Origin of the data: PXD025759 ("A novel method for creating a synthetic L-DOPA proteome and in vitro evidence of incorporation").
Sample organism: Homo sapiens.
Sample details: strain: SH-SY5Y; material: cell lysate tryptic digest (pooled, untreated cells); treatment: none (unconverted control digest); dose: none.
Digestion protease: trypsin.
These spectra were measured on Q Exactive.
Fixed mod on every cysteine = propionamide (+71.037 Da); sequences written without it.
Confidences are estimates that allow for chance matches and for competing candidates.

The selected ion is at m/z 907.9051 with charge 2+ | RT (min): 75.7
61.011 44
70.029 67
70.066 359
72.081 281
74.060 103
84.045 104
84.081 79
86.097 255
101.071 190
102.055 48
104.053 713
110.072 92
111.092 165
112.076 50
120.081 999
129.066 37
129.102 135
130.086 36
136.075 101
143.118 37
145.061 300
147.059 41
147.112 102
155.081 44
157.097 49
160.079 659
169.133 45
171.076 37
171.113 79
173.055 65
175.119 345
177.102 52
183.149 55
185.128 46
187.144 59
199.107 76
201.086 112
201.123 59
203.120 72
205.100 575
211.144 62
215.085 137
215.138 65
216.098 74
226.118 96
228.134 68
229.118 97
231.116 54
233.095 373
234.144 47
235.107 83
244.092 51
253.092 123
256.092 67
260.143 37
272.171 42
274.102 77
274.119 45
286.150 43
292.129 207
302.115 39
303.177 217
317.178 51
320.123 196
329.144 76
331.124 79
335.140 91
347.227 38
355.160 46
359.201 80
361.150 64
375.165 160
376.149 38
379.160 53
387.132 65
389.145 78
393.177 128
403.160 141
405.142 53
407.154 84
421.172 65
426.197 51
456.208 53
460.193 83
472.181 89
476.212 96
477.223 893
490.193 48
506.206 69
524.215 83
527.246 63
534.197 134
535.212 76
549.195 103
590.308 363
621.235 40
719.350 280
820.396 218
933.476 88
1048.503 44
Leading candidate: MTN[Deamidated]GFSGADLTEICQR - firm
PTMs: deamidation on N3
Elemental formula: C74H119N21O28S2
Mass error: -1.0 ppm
Intensity explained: 61%
Bonds covered: 10 of 15
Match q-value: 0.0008
Protein: Transitional endoplasmic reticulum ATPase (VCP, P55072)
Residues: 678-693
Taxon: Homo sapiens
Peak assignments: 74.060 [Imm-T] | 84.045 [Imm-E-H2O] | 86.097 [Imm-L/I] | 101.071 [Imm-Q] | 102.055 [Imm-E] | 104.053 [Imm-M] | 120.081 [Imm-F] | 129.066 [GA internal] | 145.061 [SG internal] | 173.055 [N[Deamidated]G internal] | 175.119 [y(1)] | 187.144 [LT-CO internal] | 201.123 [DL-CO internal] | 205.100 [a(2)] | 215.085 [b(2)-H2O] | 215.138 [LT internal] | 216.098 [SGA internal] | 229.118 [DL internal] | 233.095 [b(2)] | 235.107 [FS internal] | 244.092 [GAD internal] | 256.092 [TN[Deamidated]G-H2O internal] | 274.102 [TN[Deamidated]G internal] | 274.119 [GFS-H2O internal] | 286.150 [y(2)-NH3] | 292.129 [GFS internal] | 303.177 [y(2)] | 320.123 [N[Deamidated]GF internal] | 331.124 [SGAD internal] | 387.132 [b(4)-H2O] | 405.142 [b(4)] | 407.154 [N[Deamidated]GFS internal] | 421.172 [TN[Deamidated]GF internal] | 460.193 [y(3)-NH3] | 477.223 [y(3)] | 534.197 [b(5)-H2O] | 590.308 [y(4)] | 621.235 [b(6)-H2O] | 719.350 [y(5)] | 820.396 [y(6)] | 933.476 [y(7)] | 1048.503 [y(8)]